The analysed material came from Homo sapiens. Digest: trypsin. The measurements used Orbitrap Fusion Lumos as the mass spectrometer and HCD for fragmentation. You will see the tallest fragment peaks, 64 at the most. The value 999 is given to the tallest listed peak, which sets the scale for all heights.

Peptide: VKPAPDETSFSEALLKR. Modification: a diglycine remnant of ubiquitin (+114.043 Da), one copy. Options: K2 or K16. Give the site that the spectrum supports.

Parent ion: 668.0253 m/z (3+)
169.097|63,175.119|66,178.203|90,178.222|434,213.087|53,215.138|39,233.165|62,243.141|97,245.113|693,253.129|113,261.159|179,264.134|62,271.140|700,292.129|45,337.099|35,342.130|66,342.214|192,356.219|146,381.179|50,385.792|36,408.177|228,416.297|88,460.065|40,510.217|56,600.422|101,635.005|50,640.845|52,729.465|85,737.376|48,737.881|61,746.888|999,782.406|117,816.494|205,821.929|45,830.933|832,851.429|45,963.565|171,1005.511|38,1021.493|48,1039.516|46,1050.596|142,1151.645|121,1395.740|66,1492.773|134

The peptide is VK(+114.04)PAPDETSFSEALLKR, with the modification on K2. On the basis of y13++ at 746.888, y7 at 816.494 and y15++ at 830.933, the site that fits is K2, not K16.

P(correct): 99%
Labelled peaks: int. PA = 169.097, y1 = 175.119, int. PD = 213.087, int. PDE = 342.130, b2 = 342.214, int. PAPD = 381.179, y3 = 416.297, int. PAPDE = 510.217, y5 = 600.422, y16+++ = 635.005, y11++ = 640.845, y6 = 729.465, y13-H2O++ = 737.881, y13++ = 746.888, y14++ = 782.406, y7 = 816.494, y15-H2O++ = 821.929, y15++ = 830.933, b7 = 851.429, y8 = 963.565, b9-H2O = 1021.493, b9 = 1039.516, y9 = 1050.596, y10 = 1151.645, y13 = 1492.773